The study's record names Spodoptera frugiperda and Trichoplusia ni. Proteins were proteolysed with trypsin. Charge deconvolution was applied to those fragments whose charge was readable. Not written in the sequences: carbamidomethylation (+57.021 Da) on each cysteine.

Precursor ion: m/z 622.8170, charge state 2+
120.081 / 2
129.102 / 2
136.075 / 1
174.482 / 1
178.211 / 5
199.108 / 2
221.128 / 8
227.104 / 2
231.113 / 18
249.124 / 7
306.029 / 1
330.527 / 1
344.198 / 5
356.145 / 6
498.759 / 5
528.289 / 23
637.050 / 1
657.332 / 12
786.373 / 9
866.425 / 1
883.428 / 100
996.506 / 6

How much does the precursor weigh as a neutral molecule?
Take the m/z, subtract 1.00728, multiply what remains by 2, and you get 1243.619 Da.

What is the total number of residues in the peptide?
11 residues long.

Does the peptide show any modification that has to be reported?
None.

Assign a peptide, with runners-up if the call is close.
  FTLPEEPAQGR - 99%

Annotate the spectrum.
528.289 y5; 657.332 y6; 786.373 y7; 883.428 y8; 996.506 y9; 498.759 y9²⁺; 249.124 b2; 231.113 b2-H2O; 344.198 b3-H2O; 221.128 a2; 199.108 internal PE-CO; 227.104 internal PE; 356.145 internal PEE; 120.081 imm F